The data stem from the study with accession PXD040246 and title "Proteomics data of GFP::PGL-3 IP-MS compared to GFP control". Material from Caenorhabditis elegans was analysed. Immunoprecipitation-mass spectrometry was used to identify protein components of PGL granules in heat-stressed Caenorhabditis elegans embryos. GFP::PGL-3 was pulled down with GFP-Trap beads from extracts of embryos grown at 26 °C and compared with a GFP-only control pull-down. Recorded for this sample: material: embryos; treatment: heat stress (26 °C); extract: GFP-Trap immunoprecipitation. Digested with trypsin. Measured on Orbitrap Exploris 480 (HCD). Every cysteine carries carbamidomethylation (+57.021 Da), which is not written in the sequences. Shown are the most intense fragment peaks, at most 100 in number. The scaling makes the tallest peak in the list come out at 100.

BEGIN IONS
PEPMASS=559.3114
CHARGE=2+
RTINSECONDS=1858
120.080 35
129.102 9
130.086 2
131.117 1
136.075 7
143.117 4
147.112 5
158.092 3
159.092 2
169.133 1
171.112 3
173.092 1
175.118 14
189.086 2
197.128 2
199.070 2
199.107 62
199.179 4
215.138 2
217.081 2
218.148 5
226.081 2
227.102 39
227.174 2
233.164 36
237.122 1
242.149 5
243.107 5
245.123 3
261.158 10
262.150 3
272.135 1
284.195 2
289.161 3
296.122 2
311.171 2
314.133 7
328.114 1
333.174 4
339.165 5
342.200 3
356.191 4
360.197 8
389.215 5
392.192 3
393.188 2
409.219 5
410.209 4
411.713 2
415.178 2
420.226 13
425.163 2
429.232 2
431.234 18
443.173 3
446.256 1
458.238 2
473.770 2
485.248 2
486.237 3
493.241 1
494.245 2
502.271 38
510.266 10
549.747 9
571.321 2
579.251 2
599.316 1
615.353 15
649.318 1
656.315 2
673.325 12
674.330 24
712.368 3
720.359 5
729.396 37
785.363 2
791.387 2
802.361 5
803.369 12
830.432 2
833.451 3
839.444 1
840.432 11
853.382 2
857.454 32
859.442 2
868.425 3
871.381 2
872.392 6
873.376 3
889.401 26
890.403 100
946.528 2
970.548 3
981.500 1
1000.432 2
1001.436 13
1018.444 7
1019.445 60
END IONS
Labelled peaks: y1 at 175.118 | y2 at 289.161 | y3 at 360.197 | y4 at 431.234 | y5 at 502.271 | y6 at 615.353 | y7 at 729.396 | y8 at 857.454 | y8++ at 429.232 | b2 at 261.158 | b3 at 389.215 | y1-NH3 at 158.092 | y2-NH3 at 272.135 | y7-NH3 at 712.368 | y8-NH3 at 840.432 | b4-H2O at 485.248 | b4-NH3 at 486.237 | b5-NH3 at 599.316 | a2 at 233.164 | LQN internal at 356.191 | immonium F at 120.080
Proposed sequence: FLQNLAAANR 99%
Error: +3.8 ppm
Intensity explained: 33%
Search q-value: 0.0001
Taxon: Caenorhabditis elegans
Residues the ladder does not order: F1-L2